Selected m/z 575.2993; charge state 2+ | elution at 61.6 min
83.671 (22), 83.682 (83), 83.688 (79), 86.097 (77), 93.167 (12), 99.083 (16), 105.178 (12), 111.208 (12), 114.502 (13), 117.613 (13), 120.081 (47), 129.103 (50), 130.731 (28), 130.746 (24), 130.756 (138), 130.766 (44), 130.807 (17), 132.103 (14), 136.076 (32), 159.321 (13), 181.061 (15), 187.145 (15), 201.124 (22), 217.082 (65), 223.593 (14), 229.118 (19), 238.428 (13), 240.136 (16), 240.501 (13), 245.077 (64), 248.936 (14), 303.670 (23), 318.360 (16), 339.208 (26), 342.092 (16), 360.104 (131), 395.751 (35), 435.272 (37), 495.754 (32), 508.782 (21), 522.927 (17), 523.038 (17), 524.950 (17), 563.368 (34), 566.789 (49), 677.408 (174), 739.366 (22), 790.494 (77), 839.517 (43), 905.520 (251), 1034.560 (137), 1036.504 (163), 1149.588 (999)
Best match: DEDINKRFL
Posterior probability: 99%
Close rivals: nothing close
PTMs: none
Molecular formula: C50H80N14O17
Theoretical neutral mass: 1148.5826 Da
Bond coverage: 7 of 8
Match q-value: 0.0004
Species: Homo sapiens
Stretches of unproven order: R7-F8
Identified fragments: L/I immonium 86.097; F immonium 120.081; y1 132.103; a2 217.082; b2 245.077; y5²⁺ 339.208; b3-H2O 342.092; b3 360.104; y6²⁺ 395.751; y3 435.272; y8-H2O²⁺ 508.782; y4 563.368; p-NH3²⁺ 566.789; y5 677.408; y6 790.494; y7 905.520; y8 1034.560; p 1149.588

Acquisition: This sample is of Homo sapiens origin. Was there a digestion step? No, the peptides were measured without protease treatment. Data acquired on Q Exactive HF.